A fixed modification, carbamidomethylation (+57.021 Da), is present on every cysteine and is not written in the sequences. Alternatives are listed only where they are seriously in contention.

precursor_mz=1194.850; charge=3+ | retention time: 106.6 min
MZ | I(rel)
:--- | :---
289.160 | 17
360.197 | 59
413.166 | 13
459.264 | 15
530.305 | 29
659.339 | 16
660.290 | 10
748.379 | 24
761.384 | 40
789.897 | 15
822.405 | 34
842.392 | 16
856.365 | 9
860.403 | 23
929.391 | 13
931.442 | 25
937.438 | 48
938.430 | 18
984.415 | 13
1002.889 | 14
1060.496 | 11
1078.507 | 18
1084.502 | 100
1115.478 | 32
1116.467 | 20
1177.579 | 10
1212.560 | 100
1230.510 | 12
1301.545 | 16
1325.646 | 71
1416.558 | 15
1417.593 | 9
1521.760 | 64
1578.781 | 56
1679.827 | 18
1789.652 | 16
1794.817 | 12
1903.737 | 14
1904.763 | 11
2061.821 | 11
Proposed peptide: ADPEADKEQMWDDEENTGPVLQFDYEAVANR (0.99)
Explained intensity: 78%; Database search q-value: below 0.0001; Measured neutral mass: 3581.528 Da; Order not fixed by the main ion series: A1-E4, A5-E8, D13-E15, P19-V20, N30-R31
Marked peaks: 289.160: y2 | 360.197: y3 | 459.264: y4 | 530.305: y5 | 659.339: y6 | 822.405: y7 | 937.438: y8 | 1084.502: y9 | 1212.560: y10 | 1325.646: y11 | 1521.760: y13 | 761.384: y13 2+ | 1578.781: y14 | 789.897: y14 2+ | 1679.827: y15 | 413.166: b4 | 856.365: b8 | 984.415: b9 | 1115.478: b10 | 1301.545: b11 | 1416.558: b12 | 1789.652: b15 | 1903.737: b16 | 1002.889: b17 2+ | 2061.821: b18

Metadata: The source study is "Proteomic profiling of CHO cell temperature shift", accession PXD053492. Organism of origin: Cricetulus griseus. The sample: strain: CHO-K1 (monoclonal antibody producing); material: cells; medium: SFM-II; treatment: temperature shift to 31 °C. The protease here was trypsin. The fragmentation method was HCD, and the measurements were made on Orbitrap Eclipse.